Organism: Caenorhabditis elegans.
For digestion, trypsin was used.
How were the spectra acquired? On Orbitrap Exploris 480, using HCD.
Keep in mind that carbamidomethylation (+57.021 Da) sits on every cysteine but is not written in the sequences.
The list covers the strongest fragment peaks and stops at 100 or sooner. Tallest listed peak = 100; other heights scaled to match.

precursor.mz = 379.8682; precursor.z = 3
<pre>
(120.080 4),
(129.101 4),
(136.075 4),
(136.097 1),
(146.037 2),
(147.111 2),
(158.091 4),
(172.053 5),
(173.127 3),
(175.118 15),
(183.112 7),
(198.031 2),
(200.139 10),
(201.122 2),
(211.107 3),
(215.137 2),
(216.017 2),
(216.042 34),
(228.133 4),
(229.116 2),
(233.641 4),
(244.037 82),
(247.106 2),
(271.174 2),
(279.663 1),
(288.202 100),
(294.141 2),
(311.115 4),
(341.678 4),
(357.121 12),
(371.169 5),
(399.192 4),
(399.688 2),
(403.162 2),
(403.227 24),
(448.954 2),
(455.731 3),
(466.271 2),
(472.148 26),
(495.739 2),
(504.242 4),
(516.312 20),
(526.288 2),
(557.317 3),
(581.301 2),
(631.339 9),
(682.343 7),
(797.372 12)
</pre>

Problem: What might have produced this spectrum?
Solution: LNIDTDYKR
Certainty: 99%
Close rivals: -

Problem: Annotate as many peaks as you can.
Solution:
* 136.075 = imm. Y
* 158.091 = y1-NH3+
* 175.118 = y1+
* 200.139 = a2+
* 211.107 = b2-NH3+
* 228.133 = b2+
* 233.641 = y3++
* 341.678 = y5++
* 399.192 = y6++
* 455.731 = y7++
* 466.271 = y3+
* 504.242 = y8-NH3++
* 581.301 = y4+
* 682.343 = y5+
* 797.372 = y6+